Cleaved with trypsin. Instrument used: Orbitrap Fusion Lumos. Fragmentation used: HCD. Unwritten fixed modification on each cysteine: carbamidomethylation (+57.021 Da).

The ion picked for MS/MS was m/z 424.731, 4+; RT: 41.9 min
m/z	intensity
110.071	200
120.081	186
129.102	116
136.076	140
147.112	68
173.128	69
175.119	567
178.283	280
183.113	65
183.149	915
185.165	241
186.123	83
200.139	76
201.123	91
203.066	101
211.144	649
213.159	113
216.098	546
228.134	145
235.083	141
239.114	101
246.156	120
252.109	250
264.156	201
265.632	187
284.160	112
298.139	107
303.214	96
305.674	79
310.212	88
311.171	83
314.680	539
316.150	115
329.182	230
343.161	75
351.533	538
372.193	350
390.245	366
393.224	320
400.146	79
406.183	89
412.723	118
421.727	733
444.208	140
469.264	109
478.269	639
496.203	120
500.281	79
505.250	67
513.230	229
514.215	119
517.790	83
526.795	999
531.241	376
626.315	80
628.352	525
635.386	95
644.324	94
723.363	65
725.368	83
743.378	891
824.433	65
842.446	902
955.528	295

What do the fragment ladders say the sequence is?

The 4+ precursor ion, m/z 424.731, has neutral mass 1694.895 Da.

The y series goes from the C-terminus, and its starting value is water plus a proton (19.018):
y1 175.119: +156.101 = R
y2 303.214: +128.095 = K
y3 390.245: +87.031 = S
y5 628.352: +238.107 = possibly H + T (order not shown)
y6 743.378: +115.026 = D
y7 842.446: +99.068 = V
y8 955.528: +113.082 = L/I
Last y ion to whole peptide (MH+): 740.37 = an unread stretch

b ladder (N-terminus first), start = proton (1.007):
b2 216.098: +215.091 = possibly N + T, or Q + S (order not shown)
b3 329.182: +113.084 = L/I
b4 444.208: +115.026 = D
b5 531.241: +87.033 = S
b6 644.324: +113.083 = L/I

From b 644.324, y 955.528 and the neutral mass: 97.06 = P

These singly charged ions give only part of the sequence: (215.091 Da)LDSLPLVD(238.107 Da)SKR. Read L as L or I.

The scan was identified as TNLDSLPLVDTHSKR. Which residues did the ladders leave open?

TN accounts for the 215.091 gap (calc. 215.091).
TH accounts for the 238.107 gap (calc. 238.107).
Total: 1694.895 Da calculated, 1694.895 Da from the precursor.

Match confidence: 99%
What each peak is:
526.795,y9++
183.149,internal LP-CO
842.446,y7
743.378,y6
421.727,y7++
211.144,internal LP
478.269,y8++
175.119,y1
216.098,b2
314.680,y5++
351.533,y9+++
628.352,y5
531.241,b5
390.245,y3
372.193,y6++
955.528,y8
185.165,internal LV-CO
329.182,b3
513.230,b5-H2O
264.156,y4++
110.071,imm(H)
228.134,internal NL
444.208,b4
514.215,b5-NH3
412.723,y7-H2O++
316.150,internal LDS
213.159,internal LV
469.264,y8-H2O++
298.139,internal LDS-H2O
239.114,internal TH
203.066,internal DS
303.214,y2
644.324,b6
201.123,internal SL
310.212,internal PLV
311.171,b3-H2O
725.368,y6-H2O
517.790,y9-H2O++
626.315,b6-H2O
305.674,y5-H2O++
200.139,internal NL-CO
343.161,internal NLD
173.128,internal SL-CO
723.363,b7-H2O
183.113,internal SL-H2O
824.433,y7-H2O